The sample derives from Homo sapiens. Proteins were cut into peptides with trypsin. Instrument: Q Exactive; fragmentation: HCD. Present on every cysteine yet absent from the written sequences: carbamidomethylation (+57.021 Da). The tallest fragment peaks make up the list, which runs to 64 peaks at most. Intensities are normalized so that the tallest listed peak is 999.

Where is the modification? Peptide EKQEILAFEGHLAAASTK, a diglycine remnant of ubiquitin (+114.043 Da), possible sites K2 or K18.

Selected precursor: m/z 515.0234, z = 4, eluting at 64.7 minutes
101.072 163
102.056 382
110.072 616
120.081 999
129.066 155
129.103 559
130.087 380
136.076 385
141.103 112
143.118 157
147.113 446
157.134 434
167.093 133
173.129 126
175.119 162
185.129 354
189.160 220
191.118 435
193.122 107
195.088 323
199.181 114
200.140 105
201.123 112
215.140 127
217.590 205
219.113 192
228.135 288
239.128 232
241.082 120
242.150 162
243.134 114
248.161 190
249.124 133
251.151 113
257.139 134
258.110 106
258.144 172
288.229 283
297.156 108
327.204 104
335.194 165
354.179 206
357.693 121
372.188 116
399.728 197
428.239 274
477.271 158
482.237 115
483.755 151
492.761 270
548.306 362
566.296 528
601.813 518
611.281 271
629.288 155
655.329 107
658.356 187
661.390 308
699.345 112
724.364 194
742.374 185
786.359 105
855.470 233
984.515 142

Placement on K2 fits y1 at 147.113, y11++ at 566.296 and b9++ at 601.813; placement on K18 does not. The site of modification is K2; the peptide is EK[+114.0429]QEILAFEGHLAAASTK.

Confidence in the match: almost certain, 99%
Assignments: 101.07 -> immonium Q, 102.06 -> a1, 110.07 -> immonium H, 120.08 -> immonium F, 129.10 -> y1-H2O, 130.09 -> y1-NH3, 147.11 -> y1, 157.13 -> LA-CO internal, 167.09 -> GH-CO internal, 185.13 -> LA internal, 191.12 -> AF-CO internal, 195.09 -> GH internal, 215.14 -> EI-CO internal, 219.11 -> AF internal, 243.13 -> EI internal, 248.16 -> y2, 251.15 -> HL internal, 258.11 -> QE internal, 327.20 -> LAAA internal, 335.19 -> y3, 354.18 -> b2-H2O, 372.19 -> b2, 399.73 -> y8++, 477.27 -> y5, 482.24 -> b3-H2O, 483.76 -> y10-H2O++, 492.76 -> y10++, 548.31 -> y6, 566.30 -> y11++, 601.81 -> b9++, 611.28 -> b4-H2O, 629.29 -> b4, 658.36 -> y13++, 661.39 -> y7, 724.36 -> b5-H2O, 742.37 -> b5, 984.52 -> y10